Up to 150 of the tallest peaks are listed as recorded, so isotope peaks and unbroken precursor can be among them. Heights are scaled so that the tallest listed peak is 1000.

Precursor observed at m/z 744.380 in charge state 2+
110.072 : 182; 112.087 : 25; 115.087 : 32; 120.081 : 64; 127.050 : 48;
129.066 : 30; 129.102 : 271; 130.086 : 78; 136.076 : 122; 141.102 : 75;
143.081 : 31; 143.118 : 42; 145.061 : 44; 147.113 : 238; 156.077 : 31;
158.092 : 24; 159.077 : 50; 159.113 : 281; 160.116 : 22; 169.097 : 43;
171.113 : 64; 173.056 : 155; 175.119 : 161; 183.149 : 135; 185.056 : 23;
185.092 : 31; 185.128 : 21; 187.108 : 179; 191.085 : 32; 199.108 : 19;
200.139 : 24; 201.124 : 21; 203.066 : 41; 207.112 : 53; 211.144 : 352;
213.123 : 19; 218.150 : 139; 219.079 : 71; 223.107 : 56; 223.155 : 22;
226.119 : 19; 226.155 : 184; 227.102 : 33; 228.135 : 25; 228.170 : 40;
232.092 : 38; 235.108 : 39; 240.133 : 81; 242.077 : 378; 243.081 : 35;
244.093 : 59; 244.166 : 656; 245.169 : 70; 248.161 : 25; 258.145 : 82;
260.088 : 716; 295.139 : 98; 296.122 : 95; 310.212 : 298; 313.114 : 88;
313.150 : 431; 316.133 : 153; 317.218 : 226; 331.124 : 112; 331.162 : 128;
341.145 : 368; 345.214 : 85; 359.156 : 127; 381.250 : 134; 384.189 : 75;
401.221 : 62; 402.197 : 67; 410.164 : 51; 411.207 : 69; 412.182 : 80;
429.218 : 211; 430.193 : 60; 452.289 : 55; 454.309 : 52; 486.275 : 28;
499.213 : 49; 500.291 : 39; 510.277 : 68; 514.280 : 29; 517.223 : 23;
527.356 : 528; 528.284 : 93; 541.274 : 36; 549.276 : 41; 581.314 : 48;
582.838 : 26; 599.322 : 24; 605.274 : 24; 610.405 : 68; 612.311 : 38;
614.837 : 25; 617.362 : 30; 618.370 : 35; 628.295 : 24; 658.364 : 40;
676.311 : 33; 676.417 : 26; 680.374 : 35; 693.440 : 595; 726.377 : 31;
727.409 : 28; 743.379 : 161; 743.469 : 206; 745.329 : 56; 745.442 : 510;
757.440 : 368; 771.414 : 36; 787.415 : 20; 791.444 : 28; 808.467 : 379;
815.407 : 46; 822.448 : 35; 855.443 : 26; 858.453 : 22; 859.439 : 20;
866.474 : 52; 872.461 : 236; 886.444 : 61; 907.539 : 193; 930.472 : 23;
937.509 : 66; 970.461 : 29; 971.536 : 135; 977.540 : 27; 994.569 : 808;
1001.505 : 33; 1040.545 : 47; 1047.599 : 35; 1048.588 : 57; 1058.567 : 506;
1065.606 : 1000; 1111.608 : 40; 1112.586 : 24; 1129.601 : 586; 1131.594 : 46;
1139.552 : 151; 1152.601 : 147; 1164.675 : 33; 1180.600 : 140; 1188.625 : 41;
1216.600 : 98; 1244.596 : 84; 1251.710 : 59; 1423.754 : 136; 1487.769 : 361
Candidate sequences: {"GDSVASVDM[Oxidation]RPLPK": "confident, 99%"}
Theoretical neutral mass: 1486.7450 Da | Intensity explained: 52% | Bonds covered: 10 of 13
Fragment annotation: immonium R-NH3 at 112.087; y1-H2O at 129.102; y1-NH3 at 130.086; a2 at 145.061; y1 at 147.113; b2 at 173.056; y2-H2O at 226.155; a3 at 232.092; internal SVA-H2O at 240.133; b3-H2O at 242.077; b3-H2O isotope at 243.081; y2 at 244.166; y2 isotope at 245.169; internal SVA at 258.145; b3 at 260.088; a4 at 331.162; b4-H2O at 341.145; b4 at 359.156; a5 at 402.197; b5-H2O at 412.182; b5 at 430.193; y8 2+ at 486.275; b6-H2O at 499.213; internal M[Oxidation]RPL at 514.280; b6 at 517.223; y11-CH4SO 2+ at 582.838; y5 at 610.405; y11 2+ at 614.837; y6-CH4SO at 693.440; y6 at 757.440; y7-CH4SO at 808.467; y7-NH3 at 855.443; y7 at 872.461; y8-CH4SO at 907.539; b10-CH4SO at 970.461; y8 at 971.536; y9-CH4SO at 994.569; y9 at 1058.567; y10-CH4SO at 1065.606; y10-NH3 at 1112.586; y10 at 1129.601; y11-CH4SO at 1164.675; b12-CH4SO at 1180.600; a12 at 1216.600; b12 at 1244.596; y12-CH4SO at 1251.710

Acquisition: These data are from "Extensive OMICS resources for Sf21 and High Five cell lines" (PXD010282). The study's record names Spodoptera frugiperda and Trichoplusia ni. The sample: strain: Sf21; material: cells; extract: tryptic peptides, high pH reversed-phase prefractionated; method: MaxQuant Andromeda peak list, HCD FTMS. The digesting enzyme was trypsin. Processing: isotope clusters collapsed and converted to charge 1; other peaks left as measured.